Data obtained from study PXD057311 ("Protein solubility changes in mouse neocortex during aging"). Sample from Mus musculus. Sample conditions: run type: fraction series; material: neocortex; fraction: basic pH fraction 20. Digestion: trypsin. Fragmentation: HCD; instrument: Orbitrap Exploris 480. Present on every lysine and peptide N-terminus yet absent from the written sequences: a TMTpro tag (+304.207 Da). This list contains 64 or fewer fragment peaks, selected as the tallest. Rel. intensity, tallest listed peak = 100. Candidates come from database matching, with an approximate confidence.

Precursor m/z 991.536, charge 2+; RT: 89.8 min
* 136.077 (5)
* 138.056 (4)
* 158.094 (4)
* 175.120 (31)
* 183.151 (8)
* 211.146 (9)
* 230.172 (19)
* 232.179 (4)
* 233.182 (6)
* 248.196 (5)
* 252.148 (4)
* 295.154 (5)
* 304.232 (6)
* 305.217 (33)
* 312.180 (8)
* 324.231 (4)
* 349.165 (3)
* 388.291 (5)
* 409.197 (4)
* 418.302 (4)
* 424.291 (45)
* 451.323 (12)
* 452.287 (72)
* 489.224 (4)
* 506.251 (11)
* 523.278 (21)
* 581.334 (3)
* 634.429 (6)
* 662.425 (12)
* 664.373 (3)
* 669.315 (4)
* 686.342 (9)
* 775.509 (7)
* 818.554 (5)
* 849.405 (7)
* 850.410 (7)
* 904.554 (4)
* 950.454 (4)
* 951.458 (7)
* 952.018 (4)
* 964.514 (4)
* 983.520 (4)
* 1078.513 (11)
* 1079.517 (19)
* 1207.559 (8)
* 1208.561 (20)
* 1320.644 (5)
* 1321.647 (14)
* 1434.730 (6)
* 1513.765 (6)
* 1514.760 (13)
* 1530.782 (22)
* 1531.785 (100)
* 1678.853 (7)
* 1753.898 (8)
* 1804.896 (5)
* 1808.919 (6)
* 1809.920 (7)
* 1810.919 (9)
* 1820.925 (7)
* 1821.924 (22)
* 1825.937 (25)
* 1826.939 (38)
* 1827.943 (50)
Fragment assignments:
ion	m/z
imm Y	136.077
y1-NH3	158.094
y1	175.120
y2-NH3	295.154
tag ion	305.217
y2	312.180
int PLI	324.231
int PNH	349.165
y3-NH3	409.197
a1	424.291
b1	452.287
y4-NH3	506.251
y4	523.278
int PLIEQ	581.334
a3	634.429
b3	662.425
y5-NH3	669.315
y5	686.342
b4	775.509
y6	849.405
y6 13C	850.410
b5	904.554
y7	950.454
y8	1078.513
y9	1207.559
y10	1320.644
y12-NH3	1513.765
y12	1530.782
Best match: FPLIEQTYYPNHR (prob. 99%)
Molecular formula: C87[13C]7H137N21[15N]2O24 | Share of listed intensity explained: 43% | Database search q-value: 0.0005 | Precursor neutral mass: 1981.057 Da